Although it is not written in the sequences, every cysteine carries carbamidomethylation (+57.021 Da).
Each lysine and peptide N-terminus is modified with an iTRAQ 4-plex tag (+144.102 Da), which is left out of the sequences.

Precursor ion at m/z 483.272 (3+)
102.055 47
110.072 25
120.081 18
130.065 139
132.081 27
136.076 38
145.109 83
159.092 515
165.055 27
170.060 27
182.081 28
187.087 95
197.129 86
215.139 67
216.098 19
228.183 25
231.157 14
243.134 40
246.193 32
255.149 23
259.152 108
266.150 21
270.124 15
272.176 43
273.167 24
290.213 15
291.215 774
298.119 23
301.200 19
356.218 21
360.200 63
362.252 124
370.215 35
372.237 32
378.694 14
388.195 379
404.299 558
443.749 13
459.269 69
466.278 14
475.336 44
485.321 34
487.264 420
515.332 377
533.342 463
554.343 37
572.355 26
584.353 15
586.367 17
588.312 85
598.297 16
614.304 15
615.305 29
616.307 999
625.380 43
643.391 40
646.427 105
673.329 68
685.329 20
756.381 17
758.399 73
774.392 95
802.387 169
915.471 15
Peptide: NEVEWIELK
Estimated confidence: 0.99
Lower-ranked matches: nothing close
Modified residues: only the fixed ones | Formula: C61[13C]6H106N14[15N]2O19 | Cleavages seen: 8 of 8 | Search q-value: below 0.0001 | Protein: Predicted gene 1096 (Gm1096, A0ABA7IXB7) | Position in protein: 41-49 | Organism: Mus musculus | Neutral mass: 1446.794 Da
Annotated peaks: y1 291.22; y2 404.30; y3 533.34; y4 646.43; b1 259.15; b2 388.20; b3 487.26; b4 616.31; b5 802.39; b6 915.47; y3-H2O 515.33; b4-H2O 598.30; a1 231.16; a2 360.20; a3 459.27; a4 588.31; a5 774.39; IE-CO internal 215.14; IE internal 243.13; IEL internal 356.22; imm. E 102.06; imm. W 159.09; cleaved tag 145.11

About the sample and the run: The sample comes from Mus musculus. The sample: material: sperm; itraq mix: Cmtm4 knockout and wild type. Digestion enzyme: trypsin. The instrument was Q Exactive.